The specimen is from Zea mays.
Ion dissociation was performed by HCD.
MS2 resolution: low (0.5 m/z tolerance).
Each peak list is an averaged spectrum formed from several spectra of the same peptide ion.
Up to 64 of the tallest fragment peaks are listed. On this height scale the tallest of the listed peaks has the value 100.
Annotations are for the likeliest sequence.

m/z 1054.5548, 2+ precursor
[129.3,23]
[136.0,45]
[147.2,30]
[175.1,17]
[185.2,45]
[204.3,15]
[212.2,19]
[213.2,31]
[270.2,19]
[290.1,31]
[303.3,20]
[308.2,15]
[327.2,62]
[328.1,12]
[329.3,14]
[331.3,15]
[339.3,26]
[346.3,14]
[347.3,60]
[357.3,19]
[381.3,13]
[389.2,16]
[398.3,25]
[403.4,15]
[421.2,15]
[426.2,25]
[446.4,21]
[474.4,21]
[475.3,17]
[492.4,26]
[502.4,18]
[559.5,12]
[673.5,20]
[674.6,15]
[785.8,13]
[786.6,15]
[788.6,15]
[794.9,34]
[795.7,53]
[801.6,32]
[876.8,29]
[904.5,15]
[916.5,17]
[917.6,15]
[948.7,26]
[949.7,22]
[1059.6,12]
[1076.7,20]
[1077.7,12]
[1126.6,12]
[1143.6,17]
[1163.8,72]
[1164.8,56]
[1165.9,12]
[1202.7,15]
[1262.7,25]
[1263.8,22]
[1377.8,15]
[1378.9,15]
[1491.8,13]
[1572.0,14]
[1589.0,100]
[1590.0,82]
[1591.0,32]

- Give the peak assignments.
  147.2 y(1), 347.3 y(3), 446.4 y(4), 559.5 y(5), 673.5 y(6), 801.6 y(7), 1076.7 y(9), 1163.8 y(10), 1262.7 y(11), 1377.8 y(12), 1491.8 y(13), 1589.0 y(14), 794.9 y(14)^2, 876.8 y(15)^2, 213.2 b(2), 270.2 b(3), 357.3 b(4), 1059.6 y(9)-NH3, 1572.0 y(14)-NH3, 339.3 b(4)-H2O, 502.4 b(5)-H2O, 1143.6 b(11)-NH3, 185.2 a(2), 492.4 a(5), 329.3 a(4) or y(3)-H2O, 948.7 y(8) or y(17)^2, 136.0 imm Y, 1077.7 y(9)+i, 1164.8 y(10)+i, 1263.8 y(11)+i, 1378.9 y(12)+i, 1590.0 y(14)+i

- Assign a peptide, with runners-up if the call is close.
  LVGSYPNDVSQFQNLVSLK
Chance of being right: 0.99

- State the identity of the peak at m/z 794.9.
  The signal at m/z 794.9 corresponds to y(14)^2, namely the last 14 residues (PNDVSQFQNLVSLK), charge 2+.

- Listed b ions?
  b2, b3 and b4.